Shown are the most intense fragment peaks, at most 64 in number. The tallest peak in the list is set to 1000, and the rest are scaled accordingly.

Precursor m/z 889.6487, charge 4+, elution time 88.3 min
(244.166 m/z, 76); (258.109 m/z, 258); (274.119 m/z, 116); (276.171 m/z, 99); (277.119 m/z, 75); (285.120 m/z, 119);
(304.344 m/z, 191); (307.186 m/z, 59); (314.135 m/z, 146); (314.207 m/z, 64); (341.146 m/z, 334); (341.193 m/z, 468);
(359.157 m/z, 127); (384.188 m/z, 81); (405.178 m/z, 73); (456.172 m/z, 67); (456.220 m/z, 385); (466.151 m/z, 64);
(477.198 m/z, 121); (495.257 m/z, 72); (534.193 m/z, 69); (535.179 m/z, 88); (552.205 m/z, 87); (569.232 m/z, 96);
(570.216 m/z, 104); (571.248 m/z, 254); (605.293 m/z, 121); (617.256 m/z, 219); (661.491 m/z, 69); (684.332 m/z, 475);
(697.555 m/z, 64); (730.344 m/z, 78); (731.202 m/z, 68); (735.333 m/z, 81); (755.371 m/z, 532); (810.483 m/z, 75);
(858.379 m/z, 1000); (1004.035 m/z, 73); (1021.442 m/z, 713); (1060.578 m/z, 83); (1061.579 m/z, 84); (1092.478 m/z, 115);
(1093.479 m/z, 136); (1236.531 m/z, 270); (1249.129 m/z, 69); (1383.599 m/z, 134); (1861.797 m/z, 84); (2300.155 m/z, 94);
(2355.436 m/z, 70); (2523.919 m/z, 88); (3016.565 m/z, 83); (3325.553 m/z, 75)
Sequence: STSTNNPDQFELSFKPSEYFGSAYCAIDDGHK
Est. probability: 0.90
Other possibilities: none close
Molecular formula: C156H223N39O55S
Monoisotopic mass: 3554.5572 Da
Mass error: +2.4 ppm
Observed mass: 3554.566 Da
Residues whose order the peaks leave open: S1-Y19, G21-A23, G30-K32
Peak identities: 258.11 b3-H2O | 276.17 int(FK) | 277.12 y5-H2O^2 | 314.14 int(PSE) | 341.15 int(PDQ) | 341.19 y3 | 359.16 b4-H2O | 405.18 int(QFE) | 456.22 y4 | 477.20 int(PSEY) | 571.25 y5 | 617.26 int(PDQFE) | 684.33 y6 | 730.34 int(PDQFEL) | 755.37 y7 | 858.38 y8 | 1021.44 y9 | 1236.53 y12 | 1383.60 y13

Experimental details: Digestion protease: trypsin. Note that the instrument was Q Exactive.